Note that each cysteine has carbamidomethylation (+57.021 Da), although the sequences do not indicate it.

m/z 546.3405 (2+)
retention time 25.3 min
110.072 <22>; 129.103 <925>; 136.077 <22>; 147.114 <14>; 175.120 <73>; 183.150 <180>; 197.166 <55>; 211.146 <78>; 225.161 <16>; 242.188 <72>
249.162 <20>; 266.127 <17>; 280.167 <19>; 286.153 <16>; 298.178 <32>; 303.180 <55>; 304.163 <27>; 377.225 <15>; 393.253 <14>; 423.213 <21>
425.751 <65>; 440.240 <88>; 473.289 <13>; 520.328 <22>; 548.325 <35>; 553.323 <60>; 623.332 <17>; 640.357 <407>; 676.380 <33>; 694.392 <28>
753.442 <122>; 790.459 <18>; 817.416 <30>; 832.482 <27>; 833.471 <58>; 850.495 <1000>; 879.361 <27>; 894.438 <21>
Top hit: IKPLSLHQR [very strong, 99%]
Mods: none | Mass error: +4.9 ppm | Cleavages seen: 7 of 8 | Source protein: BBSome complex member BBS7 (BBS7, Q8IWZ6) | Organism: Homo sapiens | Neutral mass: 1090.666 Da | Order taken from the database: I1-K2
Matched peaks: immonium H 110.072; y1 175.120; int PL-CO 183.150; int PL 211.146; b2-NH3 225.161; b2 242.188; int HQ 266.127; int PLS-H2O 280.167; y2-NH3 286.153; int PLS 298.178; y2 303.180; y6^2+ 377.225; y3-NH3 423.213; y7^2+ 425.751; y3 440.240; int PLSLH 548.325; y4 553.323; y5-NH3 623.332; y5 640.357; int PLSLHQ 676.380; y6 753.442; y7-H2O 832.482; y7-NH3 833.471; y7 850.495

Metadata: The sample under study is from Homo sapiens. Spectra were acquired by HCD fragmentation.